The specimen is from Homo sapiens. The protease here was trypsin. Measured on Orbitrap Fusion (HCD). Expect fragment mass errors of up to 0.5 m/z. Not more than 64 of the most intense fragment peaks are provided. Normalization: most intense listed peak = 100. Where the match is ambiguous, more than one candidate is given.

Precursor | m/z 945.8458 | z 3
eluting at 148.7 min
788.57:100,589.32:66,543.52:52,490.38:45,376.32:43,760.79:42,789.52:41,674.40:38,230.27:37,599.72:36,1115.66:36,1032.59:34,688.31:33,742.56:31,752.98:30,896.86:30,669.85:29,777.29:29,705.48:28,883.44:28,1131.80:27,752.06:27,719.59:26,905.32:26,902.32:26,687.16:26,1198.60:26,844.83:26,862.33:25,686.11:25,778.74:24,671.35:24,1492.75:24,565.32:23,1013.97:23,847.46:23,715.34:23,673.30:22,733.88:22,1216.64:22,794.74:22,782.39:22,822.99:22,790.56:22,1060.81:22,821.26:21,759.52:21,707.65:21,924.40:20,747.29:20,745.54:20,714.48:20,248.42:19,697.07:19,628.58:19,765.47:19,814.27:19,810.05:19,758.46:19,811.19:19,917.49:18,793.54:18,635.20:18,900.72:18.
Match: [TMT6plex]-TLVMNPDDTFEVLVDQTVVNK[TMT6plex]
Confidence: very strong
Chemical formula: C120[13C]8H209N27[15N]2O40S
Theoretical neutral mass: 2834.5141 Da
Cleavages seen: 13 of 20
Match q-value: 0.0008
Protein match: Calmegin (CLGN, O14967)
Location: 230-250
Residues the ladder does not order: T1-V3, P6-D8, F10-E11, V12-L13, Q16-T17
Peak assignments: 376.32 -> y1, 490.38 -> y2, 543.52 -> b3, 589.32 -> y3, 674.40 -> b4, 688.31 -> y4, 747.29 -> b11++, 788.57 -> b5, 917.49 -> y6, 1032.59 -> y7, 1115.66 -> b8, 1131.80 -> y8, 1198.60 -> b9-H2O, 1216.64 -> b9, 1492.75 -> b11